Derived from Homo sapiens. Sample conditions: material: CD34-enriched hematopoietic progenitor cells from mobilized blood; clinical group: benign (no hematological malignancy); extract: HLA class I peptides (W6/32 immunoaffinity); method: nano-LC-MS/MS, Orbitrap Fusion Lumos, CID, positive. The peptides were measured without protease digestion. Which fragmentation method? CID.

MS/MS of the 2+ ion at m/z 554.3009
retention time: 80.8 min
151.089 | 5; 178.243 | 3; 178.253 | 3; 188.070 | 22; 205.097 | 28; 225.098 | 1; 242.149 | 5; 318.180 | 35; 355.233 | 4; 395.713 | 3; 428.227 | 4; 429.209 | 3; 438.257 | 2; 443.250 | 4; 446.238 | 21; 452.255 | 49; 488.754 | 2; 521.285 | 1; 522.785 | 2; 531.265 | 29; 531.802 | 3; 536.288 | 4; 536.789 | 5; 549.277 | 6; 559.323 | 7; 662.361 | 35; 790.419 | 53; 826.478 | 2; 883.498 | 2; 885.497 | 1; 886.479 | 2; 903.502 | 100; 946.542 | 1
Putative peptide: HSGPGLLQLW, probability 99%
Modified residues: none | Elemental formula: C52H78N14O13 | Calculated mass: 1106.5873 Da | Precursor error: -0.0 ppm | Matched intensity: 89% | Backbone bonds with an ion: 6 of 9 | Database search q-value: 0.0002 | Source protein: General transcription factor 3C polypeptide 2 (GTF3C2, Q8WUA4) | Taxon: Homo sapiens | Residues the ladder does not order: H1-S2, P4-L6
Labelled peaks: 903.50 -> b9+ | 790.42 -> b8+ | 452.26 -> b9++ | 318.18 -> y2+ | 662.36 -> b7+ | 531.27 -> b6-H2O+ | 205.10 -> y1+ | 446.24 -> y3+ | 559.32 -> y4+ | 549.28 -> b6+ | 242.15 -> internal LQ | 355.23 -> internal LLQ | 443.25 -> b9-H2O++ | 428.23 -> y3-H2O+ | 429.21 -> y3-NH3+ | 395.71 -> b8++ | 826.48 -> y7+ | 886.48 -> b9-NH3+ | 883.50 -> y8+ | 885.50 -> b9-H2O+ | 225.10 -> b2+ | 521.29 -> a6+